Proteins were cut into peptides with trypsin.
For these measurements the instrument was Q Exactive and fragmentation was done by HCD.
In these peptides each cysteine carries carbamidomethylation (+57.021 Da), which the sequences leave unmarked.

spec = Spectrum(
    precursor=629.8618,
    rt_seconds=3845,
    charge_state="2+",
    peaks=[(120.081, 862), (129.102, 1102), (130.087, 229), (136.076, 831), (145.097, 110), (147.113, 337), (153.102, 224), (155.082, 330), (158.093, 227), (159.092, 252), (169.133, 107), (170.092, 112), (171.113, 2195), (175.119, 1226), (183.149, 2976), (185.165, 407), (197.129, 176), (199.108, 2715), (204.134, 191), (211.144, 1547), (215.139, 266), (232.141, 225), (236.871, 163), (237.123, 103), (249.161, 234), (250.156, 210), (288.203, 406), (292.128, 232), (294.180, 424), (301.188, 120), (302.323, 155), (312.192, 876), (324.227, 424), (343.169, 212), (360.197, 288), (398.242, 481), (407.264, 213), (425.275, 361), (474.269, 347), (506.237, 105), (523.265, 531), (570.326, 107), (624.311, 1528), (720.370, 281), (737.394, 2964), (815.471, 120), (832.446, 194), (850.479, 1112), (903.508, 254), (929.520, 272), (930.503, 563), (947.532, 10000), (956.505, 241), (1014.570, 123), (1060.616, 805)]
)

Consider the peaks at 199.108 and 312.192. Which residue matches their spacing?
The spacing of 113.084 matches leucine or isoleucine (L/I), whose residue mass is 113.084.

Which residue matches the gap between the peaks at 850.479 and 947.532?
The distance between the peaks is 97.053, which fits the residue mass of proline (P), 97.053.

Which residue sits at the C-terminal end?
Arginine (R).

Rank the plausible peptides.
TPIPILTYQGR (prob. 0.99)

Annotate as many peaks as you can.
{"imm Y": 136.08, "y1-NH3": 158.09, "a2": 171.11, "y1": 175.12, "PI-CO internal": 183.15, "LT-H2O internal": 197.13, "b2": 199.11, "PI internal": 211.14, "LT internal": 215.14, "y2": 232.14, "YQ internal": 292.13, "b3-H2O": 294.18, "b3": 312.19, "IPI internal": 324.23, "y3-NH3": 343.17, "y3": 360.20, "PILT internal": 425.28, "y8++": 474.27, "y4-NH3": 506.24, "y4": 523.27, "y5": 624.31, "y6-NH3": 720.37, "y6": 737.39, "y7": 850.48, "y8-H2O": 929.52, "y8-NH3": 930.50, "y8": 947.53, "y9": 1060.62}

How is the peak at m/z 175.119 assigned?
The ion y1 accounts for m/z 175.119: the last residue (R), charge 1+.

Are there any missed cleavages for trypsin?
The peptide contains none.